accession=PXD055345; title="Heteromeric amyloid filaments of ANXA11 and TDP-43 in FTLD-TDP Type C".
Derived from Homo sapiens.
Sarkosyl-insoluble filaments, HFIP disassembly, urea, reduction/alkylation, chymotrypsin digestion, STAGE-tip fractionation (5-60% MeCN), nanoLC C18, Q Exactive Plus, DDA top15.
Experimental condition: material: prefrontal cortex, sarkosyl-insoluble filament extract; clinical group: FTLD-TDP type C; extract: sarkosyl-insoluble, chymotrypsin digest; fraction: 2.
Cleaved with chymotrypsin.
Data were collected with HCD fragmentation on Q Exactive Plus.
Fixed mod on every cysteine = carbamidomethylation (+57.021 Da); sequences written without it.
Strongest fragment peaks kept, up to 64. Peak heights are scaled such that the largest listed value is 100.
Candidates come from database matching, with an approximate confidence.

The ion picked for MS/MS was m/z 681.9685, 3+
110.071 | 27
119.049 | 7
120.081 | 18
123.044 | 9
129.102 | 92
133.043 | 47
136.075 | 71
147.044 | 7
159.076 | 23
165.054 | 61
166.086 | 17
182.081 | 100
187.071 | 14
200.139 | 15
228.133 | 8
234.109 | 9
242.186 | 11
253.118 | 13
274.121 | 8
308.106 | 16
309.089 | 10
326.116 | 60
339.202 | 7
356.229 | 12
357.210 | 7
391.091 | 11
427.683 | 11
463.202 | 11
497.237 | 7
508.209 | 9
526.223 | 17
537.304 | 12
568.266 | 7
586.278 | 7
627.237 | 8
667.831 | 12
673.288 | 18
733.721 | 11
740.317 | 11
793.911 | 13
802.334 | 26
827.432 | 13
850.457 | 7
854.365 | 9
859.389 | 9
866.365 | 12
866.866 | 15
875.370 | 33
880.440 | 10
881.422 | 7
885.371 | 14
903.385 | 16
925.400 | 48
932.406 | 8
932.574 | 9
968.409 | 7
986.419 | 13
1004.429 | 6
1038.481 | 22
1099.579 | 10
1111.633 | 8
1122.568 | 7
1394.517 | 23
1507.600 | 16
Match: DATTHFETTCDDIKNIY 98%
Modified residues: only the fixed ones
Chemical formula: C87H130N22O33S
Calculated monoisotopic mass: 2042.8891 Da
Mass error: -2.7 ppm
Intensity explained: 51%
Bonds covered: 11 of 16
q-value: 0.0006
Source protein: Rab GDP dissociation inhibitor beta (GDI2, P50395)
Taxon: Homo sapiens
Peak labels: 182.08 y1, 136.08 imm(Y), 133.04 imm(C(cam)), 875.37 b15(2+), 110.07 imm(H), 802.33 b7, 159.08 a2, 1394.52 b12, 673.29 b6, 120.08 imm(F), 526.22 b5, 903.39 b8, 1507.60 b13, 200.14 int. NI-28, 866.87 b15-17(2+), 885.37 b8-18, 187.07 b2, 986.42 b9-18, 356.23 int. IKN, 537.30 y4, 866.37 b15-18(2+), 391.09 int. CDD, 242.19 int. IK, 880.44 y7, 508.21 b5-18, 228.13 int. NI, 357.21 int. DIK, 1004.43 b9
Likely also present: TGHESDINAICF (2+, m/z 682.30): 166.09 y1, 326.12 y2, 627.24 b6, 740.32 b7, 854.37 b8, 925.40 b9, 1038.48 b10